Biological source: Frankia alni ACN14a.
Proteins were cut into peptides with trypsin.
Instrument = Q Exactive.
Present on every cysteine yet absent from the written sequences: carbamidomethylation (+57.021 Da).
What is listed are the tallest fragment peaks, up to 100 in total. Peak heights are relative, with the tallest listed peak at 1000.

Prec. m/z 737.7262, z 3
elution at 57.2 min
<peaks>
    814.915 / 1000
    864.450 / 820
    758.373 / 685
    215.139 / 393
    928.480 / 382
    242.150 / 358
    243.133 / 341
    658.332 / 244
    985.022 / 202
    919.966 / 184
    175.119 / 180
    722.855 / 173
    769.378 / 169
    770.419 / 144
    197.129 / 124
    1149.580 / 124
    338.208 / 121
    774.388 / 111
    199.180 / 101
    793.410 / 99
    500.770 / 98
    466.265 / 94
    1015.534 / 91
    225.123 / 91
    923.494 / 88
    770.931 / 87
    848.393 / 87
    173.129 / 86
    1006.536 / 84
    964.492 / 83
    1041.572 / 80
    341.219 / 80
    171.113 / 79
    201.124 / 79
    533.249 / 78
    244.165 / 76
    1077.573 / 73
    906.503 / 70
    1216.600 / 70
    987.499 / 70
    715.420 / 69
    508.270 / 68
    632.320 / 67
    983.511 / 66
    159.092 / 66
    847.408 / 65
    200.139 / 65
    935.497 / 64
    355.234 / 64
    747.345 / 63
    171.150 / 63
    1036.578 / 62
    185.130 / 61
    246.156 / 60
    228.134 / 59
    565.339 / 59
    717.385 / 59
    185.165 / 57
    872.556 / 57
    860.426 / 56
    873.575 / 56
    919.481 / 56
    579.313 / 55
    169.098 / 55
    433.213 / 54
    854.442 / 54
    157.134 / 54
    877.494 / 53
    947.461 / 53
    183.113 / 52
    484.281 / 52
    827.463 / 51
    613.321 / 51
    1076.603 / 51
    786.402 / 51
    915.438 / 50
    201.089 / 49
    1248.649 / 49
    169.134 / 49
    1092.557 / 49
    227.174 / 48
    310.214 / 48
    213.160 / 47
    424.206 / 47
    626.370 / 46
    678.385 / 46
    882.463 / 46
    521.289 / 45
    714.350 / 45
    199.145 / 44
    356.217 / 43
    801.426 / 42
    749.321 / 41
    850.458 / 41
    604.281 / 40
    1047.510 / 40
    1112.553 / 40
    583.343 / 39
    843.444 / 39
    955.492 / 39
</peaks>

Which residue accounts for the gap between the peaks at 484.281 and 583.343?
Between the peaks lies a gap of 99.062, matching valine (V), for which the residue mass is 99.068.

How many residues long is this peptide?
It has 18 residues.

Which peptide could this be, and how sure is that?
ELLQVIAEWETIPRPCTR 99%

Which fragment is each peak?
157.134: IA-CO internal
159.092: W immonium
175.119: y1
185.130: IA internal
185.165: VI-CO internal
199.180: LL-CO internal
200.139: QV-CO internal
201.089: AE internal
213.160: VI internal
215.139: a2
225.123: b2-H2O
227.174: LL internal
228.134: QV internal
242.150: LQ internal
243.133: b2
338.208: b3-H2O
341.219: LQV internal
355.234: LLQ internal
356.217: b3
466.265: b4-H2O
484.281: b4
500.770: y8²⁺
533.249: y4
565.339: b5-H2O
583.343: b5
658.332: y10²⁺
714.350: y11-NH3²⁺
722.855: y11²⁺
758.373: y12²⁺
769.378: y6-NH3
786.402: y6
814.915: y13²⁺
864.450: y14²⁺
882.463: y7-NH3
919.481: y15-H2O²⁺
919.966: y15-NH3²⁺
928.480: y15²⁺
983.511: y8-NH3
985.022: y16²⁺
1041.572: y17²⁺
1112.553: y9-NH3

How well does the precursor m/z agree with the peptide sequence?
The calculated m/z is 737.7245, so the error is +2.3 ppm.

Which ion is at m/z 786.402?
m/z 786.402 is due to y6, that is, the last 6 residues (PRPCTR), charge 1+.